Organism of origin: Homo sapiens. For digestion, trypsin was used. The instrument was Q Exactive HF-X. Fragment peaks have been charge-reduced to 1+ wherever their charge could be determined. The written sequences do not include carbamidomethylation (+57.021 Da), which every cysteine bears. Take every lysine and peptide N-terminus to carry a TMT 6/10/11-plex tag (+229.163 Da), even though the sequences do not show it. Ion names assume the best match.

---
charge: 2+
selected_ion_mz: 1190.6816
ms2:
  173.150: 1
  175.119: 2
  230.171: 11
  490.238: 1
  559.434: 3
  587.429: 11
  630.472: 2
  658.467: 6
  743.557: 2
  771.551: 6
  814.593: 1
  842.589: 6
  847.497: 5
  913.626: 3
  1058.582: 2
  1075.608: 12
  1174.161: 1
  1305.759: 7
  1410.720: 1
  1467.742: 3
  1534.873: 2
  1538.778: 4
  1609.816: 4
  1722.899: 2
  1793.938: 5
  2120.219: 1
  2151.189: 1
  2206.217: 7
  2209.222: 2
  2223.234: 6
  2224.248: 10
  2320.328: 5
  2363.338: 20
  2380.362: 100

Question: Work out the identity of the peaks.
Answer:
ion	m/z
y1	175.12
cleaved tag	230.17
y4	490.24
a1	559.43
b1	587.43
a2	630.47
b2	658.47
a3	743.56
b3	771.55
a4	814.59
b4	842.59
y5	847.50
b5	913.63
y7-17	1058.58
y7	1075.61
b9	1305.76
y10	1410.72
y11	1467.74
y12	1538.78
y13	1609.82
y14	1722.90
y15	1793.94
precursor	2380.36

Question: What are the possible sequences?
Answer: KALAAGGYDVEKNNSR (confidence 0.99)

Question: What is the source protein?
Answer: Histone H1.5 (H1-5, P16401), residues 67 to 82.

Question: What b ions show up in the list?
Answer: b1, b2, b3, b4, b5 and b9.

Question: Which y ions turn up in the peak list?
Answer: y1, y4, y5, y7, y10, y11, y12, y13, y14 and y15.